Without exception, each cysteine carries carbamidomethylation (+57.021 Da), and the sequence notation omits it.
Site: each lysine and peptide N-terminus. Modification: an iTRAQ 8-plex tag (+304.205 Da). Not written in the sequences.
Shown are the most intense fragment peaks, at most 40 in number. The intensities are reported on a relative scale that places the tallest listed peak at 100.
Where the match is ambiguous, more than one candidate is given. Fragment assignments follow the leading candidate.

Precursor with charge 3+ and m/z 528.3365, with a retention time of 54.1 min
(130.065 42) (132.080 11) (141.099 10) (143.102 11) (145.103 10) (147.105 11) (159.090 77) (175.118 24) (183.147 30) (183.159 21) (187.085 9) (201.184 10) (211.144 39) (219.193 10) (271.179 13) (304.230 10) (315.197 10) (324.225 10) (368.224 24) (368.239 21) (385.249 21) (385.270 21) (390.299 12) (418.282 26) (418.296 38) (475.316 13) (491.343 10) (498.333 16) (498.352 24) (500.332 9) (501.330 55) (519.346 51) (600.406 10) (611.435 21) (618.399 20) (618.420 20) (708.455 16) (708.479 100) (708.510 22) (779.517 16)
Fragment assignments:
y(1)	175.12
y(3)	385.25
y(4)	498.33
y(5)	611.44
y(6)	708.48
y(7)	779.52
b(1)	418.30
b(2)	519.35
b(3)	618.42
y(2)-NH3	271.18
y(3)-NH3	368.22
b(2)-H2O	501.33
b(3)-H2O	600.41
a(1)	390.30
a(2)	491.34
internal PL	211.14
imm. W	159.09
Best candidate: LTVWAPLLPLR
Estimated confidence: confident
Intensity explained: 59%; Cleavages seen: 9 of 10; From protein: Transmembrane protein 132A (TMEM132A, A0ABI8AMZ6); Measured neutral mass: 1581.988 Da

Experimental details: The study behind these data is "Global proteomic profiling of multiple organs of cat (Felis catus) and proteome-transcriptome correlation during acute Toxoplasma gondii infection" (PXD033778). Sample source (organism): Felis catus. Conditions of this sample: time: 7 days post-infection. Cleavage enzyme: trypsin. The mass spectrometer used for acquisition was TripleTOF 5600.